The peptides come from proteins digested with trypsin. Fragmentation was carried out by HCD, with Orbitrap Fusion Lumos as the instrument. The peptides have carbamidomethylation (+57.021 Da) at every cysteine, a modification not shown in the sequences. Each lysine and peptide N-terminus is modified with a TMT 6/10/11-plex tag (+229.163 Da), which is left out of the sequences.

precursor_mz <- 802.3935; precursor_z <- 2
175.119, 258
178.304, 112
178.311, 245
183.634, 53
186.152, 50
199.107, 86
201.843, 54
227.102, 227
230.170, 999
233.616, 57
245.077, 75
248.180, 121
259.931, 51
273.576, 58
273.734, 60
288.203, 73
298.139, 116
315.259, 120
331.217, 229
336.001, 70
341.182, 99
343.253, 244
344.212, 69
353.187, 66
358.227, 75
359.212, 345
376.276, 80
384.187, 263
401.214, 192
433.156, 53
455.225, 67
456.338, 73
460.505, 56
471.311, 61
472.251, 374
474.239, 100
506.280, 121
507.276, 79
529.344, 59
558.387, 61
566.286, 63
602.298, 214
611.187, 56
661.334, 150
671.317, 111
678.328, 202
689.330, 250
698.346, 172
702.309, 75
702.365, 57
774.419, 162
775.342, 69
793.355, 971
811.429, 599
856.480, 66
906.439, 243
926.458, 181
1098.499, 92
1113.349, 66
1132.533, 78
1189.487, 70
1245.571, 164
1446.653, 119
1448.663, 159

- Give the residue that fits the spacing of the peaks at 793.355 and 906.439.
  Observed 113.084, residue mass 113.084, matched to leucine or isoleucine (L/I).

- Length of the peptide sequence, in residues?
  12 residues long.

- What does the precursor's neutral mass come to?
  Neutral mass: 1602.772 Da; formula: (m/z − 1.00728) × 2.

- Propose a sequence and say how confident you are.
  EFGDDIPEAPER, 0.99

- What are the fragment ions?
  175.12 -> y1+, 401.21 -> y3+, 472.25 -> y4+, 698.35 -> y6+, 811.43 -> y7+, 926.46 -> y8+, 1098.50 -> y10+, 1245.57 -> y11+, 359.21 -> b1+, 506.28 -> b2+, 678.33 -> b4+, 793.36 -> b5+, 906.44 -> b6+, 1132.53 -> b8+, 384.19 -> y3-NH3+, 455.23 -> y4-NH3+, 775.34 -> b5-H2O+, 331.22 -> a1+, 199.11 -> internal PE-CO, 227.10 -> internal PE, 298.14 -> internal PEA, 230.17 -> intact tag

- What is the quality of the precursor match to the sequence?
  Theoretical m/z = 802.3937, thus error = -0.3 ppm.

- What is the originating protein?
  Asparagine--tRNA ligase, cytoplasmic (Nars1, Q8BP47), residues 425 to 436.

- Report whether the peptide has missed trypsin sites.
  No, none.

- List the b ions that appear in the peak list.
  b1, b2, b4, b5, b6 and b8.